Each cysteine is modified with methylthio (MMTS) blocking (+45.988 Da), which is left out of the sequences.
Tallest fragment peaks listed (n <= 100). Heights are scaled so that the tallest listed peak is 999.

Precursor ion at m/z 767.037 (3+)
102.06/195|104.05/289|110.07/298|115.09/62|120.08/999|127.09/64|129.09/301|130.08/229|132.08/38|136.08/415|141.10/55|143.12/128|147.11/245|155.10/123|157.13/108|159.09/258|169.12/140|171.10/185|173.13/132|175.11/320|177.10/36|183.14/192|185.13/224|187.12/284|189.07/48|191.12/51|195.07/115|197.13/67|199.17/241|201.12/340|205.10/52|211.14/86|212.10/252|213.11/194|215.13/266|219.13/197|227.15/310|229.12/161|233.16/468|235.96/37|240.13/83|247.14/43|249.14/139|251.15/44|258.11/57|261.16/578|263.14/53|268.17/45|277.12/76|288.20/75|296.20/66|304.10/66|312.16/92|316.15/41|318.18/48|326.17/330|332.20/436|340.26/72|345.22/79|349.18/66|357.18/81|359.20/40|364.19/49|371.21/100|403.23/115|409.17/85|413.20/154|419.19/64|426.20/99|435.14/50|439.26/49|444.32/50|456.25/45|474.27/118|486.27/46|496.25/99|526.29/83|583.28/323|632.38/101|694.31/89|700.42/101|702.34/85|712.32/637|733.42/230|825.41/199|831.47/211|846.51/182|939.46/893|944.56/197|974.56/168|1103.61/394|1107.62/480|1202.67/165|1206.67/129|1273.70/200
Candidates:
#1 SSMGMDISPIDLINIESFSSR, probability 0.90
Theoretical neutral mass: 2298.0872 Da; Matched intensity: 26%; Neutral mass: 2298.089 Da
Annotated peaks: 349.18 -> y3 +SSR | 496.25 -> y4 +F | 583.28 -> y5 +S | 712.32 -> y6 +E | 825.41 -> y7 +I | 413.20 -> y7^2 | 939.46 -> y8 +N | 694.31 -> y6-H2O | 304.10 -> GMD internal | 326.17 -> PID internal | 357.18 -> NIE internal | 409.17 -> SFSS internal | 439.26 -> PIDL internal | 104.05 -> imm. M | 120.08 -> imm. F
Likely interfering peptide: LFAVEQITGMLLAK (2+, m/z 767.44): 261.16 -> b2 | 332.20 -> b3 | 444.32 -> y4 | 632.38 -> y6 | 733.42 -> y7 | 846.51 -> y8 | 974.56 -> y9 | 1103.61 -> y10 | 1202.67 -> y11

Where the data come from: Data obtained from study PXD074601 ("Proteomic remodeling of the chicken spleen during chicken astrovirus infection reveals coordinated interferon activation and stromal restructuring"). The specimen is from Gallus gallus. The digestion used trypsin. Measurements were performed with Q Exactive as the instrument.